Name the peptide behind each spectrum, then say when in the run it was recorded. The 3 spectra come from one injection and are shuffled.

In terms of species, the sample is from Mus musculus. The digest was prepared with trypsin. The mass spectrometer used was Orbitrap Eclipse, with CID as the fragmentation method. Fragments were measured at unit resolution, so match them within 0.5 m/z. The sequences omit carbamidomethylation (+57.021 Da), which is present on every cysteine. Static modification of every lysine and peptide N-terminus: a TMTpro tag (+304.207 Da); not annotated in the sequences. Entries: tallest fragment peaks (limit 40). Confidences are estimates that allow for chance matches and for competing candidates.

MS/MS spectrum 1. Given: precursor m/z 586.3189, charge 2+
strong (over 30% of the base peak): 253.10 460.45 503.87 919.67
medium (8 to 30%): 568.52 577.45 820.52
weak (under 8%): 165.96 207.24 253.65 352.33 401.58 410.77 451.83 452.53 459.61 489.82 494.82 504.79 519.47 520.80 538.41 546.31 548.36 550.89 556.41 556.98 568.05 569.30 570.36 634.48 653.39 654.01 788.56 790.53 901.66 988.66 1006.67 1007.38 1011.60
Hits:
1. TIDWVSF: 99%
Ions assigned: y2 (253.10); y3 (352.33); b2 (519.47); b3 (634.48); b4 (820.52); b5 (919.67); b6 (1006.67); b6-H2O (988.66); precursor-H2O(2+) (577.45)
Retention time: 128.3 min

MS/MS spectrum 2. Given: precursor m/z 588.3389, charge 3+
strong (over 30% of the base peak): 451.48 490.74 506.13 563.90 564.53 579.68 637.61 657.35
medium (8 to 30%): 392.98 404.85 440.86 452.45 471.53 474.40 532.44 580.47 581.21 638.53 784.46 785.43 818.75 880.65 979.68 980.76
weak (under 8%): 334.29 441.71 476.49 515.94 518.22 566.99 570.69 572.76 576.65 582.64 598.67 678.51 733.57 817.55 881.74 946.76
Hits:
1. PSPFFVFGEK: 99%
Ions assigned: y1 (451.48); y2 (580.47); y3 (637.61); y4 (784.46); y4(2+) (392.98); y6(2+) (515.94); b4 (733.57); b5 (880.65); b5(2+) (440.86); b6 (979.68); b6(2+) (490.74); b7(2+) (563.90); b9(2+) (657.35); precursor-H2O(3+) (582.64); y1 isotope (452.45); y3 isotope (638.53); b5 isotope (881.74); b6 isotope (980.76)
Retention time: 114.5 min

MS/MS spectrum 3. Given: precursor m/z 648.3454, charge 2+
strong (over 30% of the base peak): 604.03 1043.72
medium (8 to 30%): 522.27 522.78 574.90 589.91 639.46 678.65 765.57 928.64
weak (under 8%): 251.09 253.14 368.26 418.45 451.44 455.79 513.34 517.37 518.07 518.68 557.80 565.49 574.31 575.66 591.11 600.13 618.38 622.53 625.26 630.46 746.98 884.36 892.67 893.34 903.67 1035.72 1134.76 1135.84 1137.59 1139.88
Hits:
1. LFLSYDYA: 99%
Ions assigned: y2 (253.14); y3 (368.26); y5 (618.38); b1 (418.45); b2 (565.49); b3 (678.65); b4 (765.57); b5 (928.64); b6 (1043.72); y4-H2O (513.34); precursor-H2O(2+) (639.46)
Retention time: 125.5 min